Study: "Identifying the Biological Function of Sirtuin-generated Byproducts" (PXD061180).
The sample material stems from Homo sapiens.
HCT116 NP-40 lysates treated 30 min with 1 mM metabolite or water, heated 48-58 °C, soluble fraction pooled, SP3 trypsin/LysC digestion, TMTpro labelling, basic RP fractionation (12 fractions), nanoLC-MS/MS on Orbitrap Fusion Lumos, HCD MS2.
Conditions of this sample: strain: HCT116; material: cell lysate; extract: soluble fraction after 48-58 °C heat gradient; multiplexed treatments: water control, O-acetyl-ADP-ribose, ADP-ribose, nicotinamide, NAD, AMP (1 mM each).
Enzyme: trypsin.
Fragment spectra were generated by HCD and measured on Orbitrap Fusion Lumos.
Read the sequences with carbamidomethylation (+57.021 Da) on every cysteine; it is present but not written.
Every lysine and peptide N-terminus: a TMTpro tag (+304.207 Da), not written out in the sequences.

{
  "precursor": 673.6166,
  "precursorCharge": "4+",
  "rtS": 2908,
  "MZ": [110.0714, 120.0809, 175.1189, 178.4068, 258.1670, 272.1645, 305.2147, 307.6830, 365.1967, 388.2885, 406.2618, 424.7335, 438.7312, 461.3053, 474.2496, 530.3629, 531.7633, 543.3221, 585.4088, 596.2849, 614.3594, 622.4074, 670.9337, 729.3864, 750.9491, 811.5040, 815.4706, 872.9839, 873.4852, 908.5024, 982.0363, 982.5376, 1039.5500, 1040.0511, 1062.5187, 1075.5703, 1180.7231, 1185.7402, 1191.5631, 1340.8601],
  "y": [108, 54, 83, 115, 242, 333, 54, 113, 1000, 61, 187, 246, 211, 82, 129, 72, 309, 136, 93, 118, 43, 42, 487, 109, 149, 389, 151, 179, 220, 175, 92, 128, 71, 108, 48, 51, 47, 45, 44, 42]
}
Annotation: 175.1189 -> y(1), 585.4088 -> y(5), 811.5040 -> y(7), 622.4074 -> y(8)++, 1340.8601 -> y(9), 670.9337 -> y(9)++, 750.9491 -> y(10)++, 815.4706 -> y(11)++, 872.9839 -> y(12)++, 908.5024 -> y(13)++, 982.0363 -> y(14)++, 1039.5500 -> y(15)++, 406.2618 -> b(1), 543.3221 -> b(2), 272.1645 -> b(2)++, 614.3594 -> b(3), 307.6830 -> b(3)++, 729.3864 -> b(4), 365.1967 -> b(4)++, 438.7312 -> b(5)++, 474.2496 -> b(6)++, 1062.5187 -> b(7), 531.7633 -> b(7)++, 1191.5631 -> b(8), 596.2849 -> b(8)++, 530.3629 -> int. PK, 110.0714 -> H immonium, 120.0809 -> F immonium, 305.2147 -> intact tag, 873.4852 -> y(12)++ isotope, 982.5376 -> y(14)++ isotope, 1040.0511 -> y(15)++ isotope
Best candidate: THADFADECPKPELLAIR - secure
Formula: C107[13C]14H193N27[15N]4O35S; Theoretical neutral mass: 2690.4347 Da; Explained intensity: 86%; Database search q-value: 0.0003; From protein: Ran-specific GTPase-activating protein (RANBP1, P43487); Specificity: one end was not made by the enzyme